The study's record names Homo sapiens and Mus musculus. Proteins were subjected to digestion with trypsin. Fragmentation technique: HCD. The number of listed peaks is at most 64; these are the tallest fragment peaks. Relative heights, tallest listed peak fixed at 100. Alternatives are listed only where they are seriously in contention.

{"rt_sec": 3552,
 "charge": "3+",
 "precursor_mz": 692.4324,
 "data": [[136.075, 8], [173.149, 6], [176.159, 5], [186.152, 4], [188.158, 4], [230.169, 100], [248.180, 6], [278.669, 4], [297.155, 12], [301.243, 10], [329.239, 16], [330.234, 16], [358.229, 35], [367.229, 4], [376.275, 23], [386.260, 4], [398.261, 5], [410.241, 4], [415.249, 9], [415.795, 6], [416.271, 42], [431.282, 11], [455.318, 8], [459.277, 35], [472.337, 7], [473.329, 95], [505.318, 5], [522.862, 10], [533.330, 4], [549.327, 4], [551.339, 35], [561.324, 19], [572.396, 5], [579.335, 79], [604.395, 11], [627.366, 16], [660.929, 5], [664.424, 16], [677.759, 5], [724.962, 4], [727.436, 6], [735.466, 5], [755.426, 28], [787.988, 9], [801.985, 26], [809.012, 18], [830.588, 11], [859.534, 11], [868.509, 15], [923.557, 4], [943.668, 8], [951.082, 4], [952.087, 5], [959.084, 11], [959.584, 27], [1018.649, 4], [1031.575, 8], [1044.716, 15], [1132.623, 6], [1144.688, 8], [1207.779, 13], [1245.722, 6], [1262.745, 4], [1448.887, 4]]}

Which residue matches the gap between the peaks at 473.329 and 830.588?
For a gap of 357.259, the match is lysine (K) with a TMT 6/10/11-plex tag, with residue mass 357.258.

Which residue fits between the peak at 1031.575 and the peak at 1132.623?
Here the gap is 101.048, a match for threonine (T) with its residue mass of 101.048.

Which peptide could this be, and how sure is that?
[+229.1629]-QTPAQLYTLK[+229.1629]PK[+229.1629] 0.99

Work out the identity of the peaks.
whole tag	230.169
y2	473.329
b1	358.229
b2	459.277
b5	755.426
b10 2+	801.985
y1	376.275
y10 2+	809.012
a1	330.234
b4	627.366
y5	1044.716
b6	868.509
y6	1207.779
internal PAQ	297.155
a2	431.282
y3	830.588
y11 2+	859.534
y6 2+	604.395
y5 2+	522.862
imm. Y	136.075
b7	1031.575
y4	943.668
y2-H2O	455.318
y4 2+	472.337
y3 2+	415.795
b8	1132.623
y7 2+	660.929
internal TLK[+229.1629]	572.396
internal PAQL	410.241
y8 2+	724.962

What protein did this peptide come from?
Bifunctional purine biosynthesis protein ATIC (Atic, Q9CWJ9, Mus musculus), residues 214 to 225.